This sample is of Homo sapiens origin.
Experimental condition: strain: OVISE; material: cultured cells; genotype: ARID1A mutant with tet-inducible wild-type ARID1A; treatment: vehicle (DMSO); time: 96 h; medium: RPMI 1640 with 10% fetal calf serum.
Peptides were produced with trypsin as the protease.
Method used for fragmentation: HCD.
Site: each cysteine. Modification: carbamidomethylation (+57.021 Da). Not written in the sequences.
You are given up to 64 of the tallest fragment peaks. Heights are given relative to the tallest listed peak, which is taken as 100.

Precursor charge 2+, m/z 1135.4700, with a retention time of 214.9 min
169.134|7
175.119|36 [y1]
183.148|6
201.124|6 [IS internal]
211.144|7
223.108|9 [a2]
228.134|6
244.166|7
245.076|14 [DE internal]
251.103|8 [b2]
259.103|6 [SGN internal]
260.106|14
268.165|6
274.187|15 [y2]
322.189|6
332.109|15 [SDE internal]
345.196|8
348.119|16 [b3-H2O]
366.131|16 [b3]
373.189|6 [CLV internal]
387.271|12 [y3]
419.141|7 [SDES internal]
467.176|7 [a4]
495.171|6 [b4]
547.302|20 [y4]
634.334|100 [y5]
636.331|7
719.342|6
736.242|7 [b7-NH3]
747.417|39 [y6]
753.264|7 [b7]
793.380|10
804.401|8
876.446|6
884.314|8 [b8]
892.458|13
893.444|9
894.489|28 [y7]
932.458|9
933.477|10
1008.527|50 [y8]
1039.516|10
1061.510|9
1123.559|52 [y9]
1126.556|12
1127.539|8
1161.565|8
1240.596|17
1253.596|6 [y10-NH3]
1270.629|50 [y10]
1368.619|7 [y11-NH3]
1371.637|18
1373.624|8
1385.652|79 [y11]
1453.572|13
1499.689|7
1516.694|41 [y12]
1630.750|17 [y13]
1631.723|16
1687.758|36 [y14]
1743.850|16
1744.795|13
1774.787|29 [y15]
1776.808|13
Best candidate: YSDESGNMDFDNFISCLVR with an M+1 precursor
Confidence: good
Calculated monoisotopic mass: 2267.9463 Da
Share of listed intensity explained: 71%
Bond coverage: 17 of 18
Source protein: Calpain small subunit 1 (CAPNS1, P04632)
Location: 217-235
Species: Homo sapiens
Neutral mass: 2268.925 Da (M+1 peak)